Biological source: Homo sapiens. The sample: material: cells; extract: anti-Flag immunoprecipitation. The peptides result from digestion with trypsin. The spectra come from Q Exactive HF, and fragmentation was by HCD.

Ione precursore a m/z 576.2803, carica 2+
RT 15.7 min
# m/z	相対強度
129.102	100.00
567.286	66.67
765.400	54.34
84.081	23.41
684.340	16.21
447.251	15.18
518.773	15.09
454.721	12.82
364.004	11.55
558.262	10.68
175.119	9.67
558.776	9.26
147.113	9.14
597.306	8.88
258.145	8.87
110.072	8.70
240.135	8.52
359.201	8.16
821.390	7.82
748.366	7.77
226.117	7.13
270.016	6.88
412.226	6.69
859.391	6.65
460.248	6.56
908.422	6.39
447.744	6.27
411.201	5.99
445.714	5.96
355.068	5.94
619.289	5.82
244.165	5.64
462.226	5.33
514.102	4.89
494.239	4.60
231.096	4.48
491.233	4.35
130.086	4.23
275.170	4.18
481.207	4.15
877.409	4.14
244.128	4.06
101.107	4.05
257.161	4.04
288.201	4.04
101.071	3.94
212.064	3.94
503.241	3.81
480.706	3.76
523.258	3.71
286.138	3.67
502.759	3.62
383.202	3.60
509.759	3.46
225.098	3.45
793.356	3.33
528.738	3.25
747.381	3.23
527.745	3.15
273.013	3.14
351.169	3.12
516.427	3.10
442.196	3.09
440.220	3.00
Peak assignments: 84.081 imm. K-17, 101.107 imm. K, 110.072 imm. H, 175.119 y1, 226.117 b2-18, 244.128 b2, 286.138 int TPS, 359.201 y3, 411.201 y7^2, 440.220 int KSHS, 445.714 b8^2, 454.721 y8^2, 460.248 y4, 480.706 b9-17^2, 481.207 b9-17^2+i, 509.759 y9-18^2, 518.773 y9^2, 567.286 precursor-18^2, 597.306 y5, 684.340 y6, 793.356 b7, 821.390 y7, 908.422 y8
ID: DKSHSHTPSR (prob. 0.99)
Calculated mass: 1150.5479 Da
Error: -1.6 ppm
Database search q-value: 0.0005
Protein's organism: Homo sapiens
Stretches of unproven order: none